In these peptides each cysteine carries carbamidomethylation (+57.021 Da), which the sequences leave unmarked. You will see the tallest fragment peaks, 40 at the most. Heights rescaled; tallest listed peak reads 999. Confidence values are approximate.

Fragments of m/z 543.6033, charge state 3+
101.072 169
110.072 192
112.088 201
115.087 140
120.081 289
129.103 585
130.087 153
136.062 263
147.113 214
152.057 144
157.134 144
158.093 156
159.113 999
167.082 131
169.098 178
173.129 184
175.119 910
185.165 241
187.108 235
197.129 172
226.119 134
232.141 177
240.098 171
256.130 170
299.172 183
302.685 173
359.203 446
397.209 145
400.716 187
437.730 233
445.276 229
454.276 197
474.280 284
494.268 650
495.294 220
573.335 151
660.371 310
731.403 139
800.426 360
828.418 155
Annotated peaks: no assignments
Proposed peptide: none found
Measured neutral mass: 1627.788 Da

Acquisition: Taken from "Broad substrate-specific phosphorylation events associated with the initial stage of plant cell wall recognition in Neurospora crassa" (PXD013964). Organism: Neurospora crassa. The sample: strain: FGSC 2489; genotype: wild type; medium: Vogel's salts, pre-grown on 2% sucrose; treatment: D-xylose; dose: 2 mM; time: 2 minute; extract: IMAC phosphopeptide enrichment. Which instrument? Q Exactive.